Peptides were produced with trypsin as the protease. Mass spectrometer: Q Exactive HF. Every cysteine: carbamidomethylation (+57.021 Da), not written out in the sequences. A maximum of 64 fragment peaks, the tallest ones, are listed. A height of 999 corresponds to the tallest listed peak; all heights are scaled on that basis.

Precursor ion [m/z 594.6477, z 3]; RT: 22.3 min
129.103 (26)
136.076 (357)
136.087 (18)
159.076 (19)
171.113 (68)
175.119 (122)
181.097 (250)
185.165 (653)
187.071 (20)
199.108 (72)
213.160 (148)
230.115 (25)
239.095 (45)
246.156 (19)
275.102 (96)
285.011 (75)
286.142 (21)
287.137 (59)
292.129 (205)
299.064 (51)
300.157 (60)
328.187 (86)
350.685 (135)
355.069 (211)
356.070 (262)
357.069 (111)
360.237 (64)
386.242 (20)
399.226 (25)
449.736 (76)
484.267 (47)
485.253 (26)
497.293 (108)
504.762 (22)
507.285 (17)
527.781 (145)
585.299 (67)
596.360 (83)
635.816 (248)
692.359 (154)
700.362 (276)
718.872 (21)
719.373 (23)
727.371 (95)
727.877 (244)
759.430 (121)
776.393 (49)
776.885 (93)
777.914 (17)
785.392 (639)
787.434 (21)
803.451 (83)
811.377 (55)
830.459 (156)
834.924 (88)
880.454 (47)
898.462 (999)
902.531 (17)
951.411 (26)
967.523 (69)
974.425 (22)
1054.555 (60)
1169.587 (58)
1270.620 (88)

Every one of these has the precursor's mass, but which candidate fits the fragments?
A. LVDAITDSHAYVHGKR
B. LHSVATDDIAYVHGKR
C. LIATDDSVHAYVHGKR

Choice A (LVDAITDSHAYVHGKR). b and y ions matched: 21 for A, 7 for B and 9 for C.

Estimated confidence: very high
Interpreted peaks: Y immonium at 136.076; internal DA-28 at 159.076; y1 at 175.119; a2 at 185.165; internal DA at 187.071; b2 at 213.160; internal VDA at 286.142; internal DAI at 300.157; b3 at 328.187; y3 at 360.237; b4 at 399.226; y8(2+) at 484.267; y4 at 497.293; y9(2+) at 527.781; y10(2+) at 585.299; y5 at 596.360; y11(2+) at 635.816; y12(2+) at 692.359; y13-18(2+) at 718.872; y13-17(2+) at 719.373; y13(2+) at 727.877; y6 at 759.430; y14-18(2+) at 776.393; y14-17(2+) at 776.885; y14(2+) at 785.392; y7 at 830.459; y15(2+) at 834.924; y8 at 967.523; y9 at 1054.555; y10 at 1169.587; y11 at 1270.620